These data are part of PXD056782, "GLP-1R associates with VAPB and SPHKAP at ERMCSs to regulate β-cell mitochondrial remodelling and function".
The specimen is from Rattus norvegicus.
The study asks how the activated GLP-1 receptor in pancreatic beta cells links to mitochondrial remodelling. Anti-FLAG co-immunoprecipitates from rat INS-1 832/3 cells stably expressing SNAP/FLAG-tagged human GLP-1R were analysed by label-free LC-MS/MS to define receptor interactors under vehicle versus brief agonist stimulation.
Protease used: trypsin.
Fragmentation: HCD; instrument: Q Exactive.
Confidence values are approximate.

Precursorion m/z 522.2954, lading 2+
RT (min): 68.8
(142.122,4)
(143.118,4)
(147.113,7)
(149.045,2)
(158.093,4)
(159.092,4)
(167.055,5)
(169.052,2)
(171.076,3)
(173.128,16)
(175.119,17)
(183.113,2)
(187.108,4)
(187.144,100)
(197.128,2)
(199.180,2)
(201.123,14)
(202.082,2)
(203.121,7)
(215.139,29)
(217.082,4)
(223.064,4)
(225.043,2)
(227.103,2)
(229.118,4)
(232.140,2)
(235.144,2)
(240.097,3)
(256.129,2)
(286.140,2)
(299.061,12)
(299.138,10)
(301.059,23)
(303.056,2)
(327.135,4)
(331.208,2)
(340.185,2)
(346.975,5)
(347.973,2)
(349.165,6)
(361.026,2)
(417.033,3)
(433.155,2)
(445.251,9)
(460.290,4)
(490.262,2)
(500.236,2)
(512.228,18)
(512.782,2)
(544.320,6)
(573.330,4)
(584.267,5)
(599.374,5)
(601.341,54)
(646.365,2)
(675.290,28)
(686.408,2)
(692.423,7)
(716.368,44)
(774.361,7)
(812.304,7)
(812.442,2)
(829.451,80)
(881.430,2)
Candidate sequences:
1. TILDGVNVGR: almost certain, 99%
PTMs: none; Monoisotopic mass: 1042.5771 Da; Bond coverage: 8 of 9; Neutral mass: 1042.576 Da; Termini: one end was not made by the enzyme
Labelled peaks: 187.14 is a2 | 829.45 is y8 | 601.34 is y6 | 716.37 is y7 | 215.14 is b2 | 175.12 is y1 | 201.12 is internal LD-CO | 445.25 is y4 | 544.32 is y5 | 229.12 is internal LD | 158.09 is y1-NH3 | 286.14 is internal LDG | 232.14 is y2 | 197.13 is b2-H2O | 331.21 is y3